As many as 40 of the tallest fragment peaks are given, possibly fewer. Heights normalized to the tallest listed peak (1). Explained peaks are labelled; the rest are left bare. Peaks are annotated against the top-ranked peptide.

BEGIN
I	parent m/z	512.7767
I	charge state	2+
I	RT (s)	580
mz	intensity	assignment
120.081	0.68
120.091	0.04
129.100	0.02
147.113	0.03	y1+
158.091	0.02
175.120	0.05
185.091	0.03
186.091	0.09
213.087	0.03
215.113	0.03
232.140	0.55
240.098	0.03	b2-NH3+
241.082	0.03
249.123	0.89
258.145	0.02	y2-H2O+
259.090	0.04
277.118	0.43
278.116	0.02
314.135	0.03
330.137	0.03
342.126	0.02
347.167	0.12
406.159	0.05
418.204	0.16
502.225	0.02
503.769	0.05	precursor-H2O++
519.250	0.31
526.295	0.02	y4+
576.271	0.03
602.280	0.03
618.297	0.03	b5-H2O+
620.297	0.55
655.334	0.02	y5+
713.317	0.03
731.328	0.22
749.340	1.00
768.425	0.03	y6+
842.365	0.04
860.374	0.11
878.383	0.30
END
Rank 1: QQLEHLEK, 0.90
PTMs: none; Formula: C44H73N13O15; Calculated monoisotopic mass: 1023.5349 Da; Error: +3.8 ppm; Matched intensity: 4%; Bonds covered: 4 of 7; Source protein: Periplakin (PPL, F1N2K8); Position in protein: 1597-1604; Measured neutral mass: 1023.539 Da
Further peaks fit a co-eluting peptide: FEETTADGR (2+), giving 175.120 -> y1+; 232.140 -> y2+; 277.118 -> b2+; 347.167 -> y3+; 406.159 -> b3+; 418.204 -> y4+; 519.250 -> y5+; 620.297 -> y6+; 749.340 -> y7+; 878.383 -> y8+

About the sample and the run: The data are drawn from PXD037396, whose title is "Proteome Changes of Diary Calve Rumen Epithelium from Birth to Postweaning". The material is from Bos taurus. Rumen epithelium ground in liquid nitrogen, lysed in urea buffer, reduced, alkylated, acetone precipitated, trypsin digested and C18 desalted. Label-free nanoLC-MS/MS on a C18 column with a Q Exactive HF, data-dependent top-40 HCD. Proteolysis: trypsin. MS/MS on Q Exactive HF, fragmentation by HCD.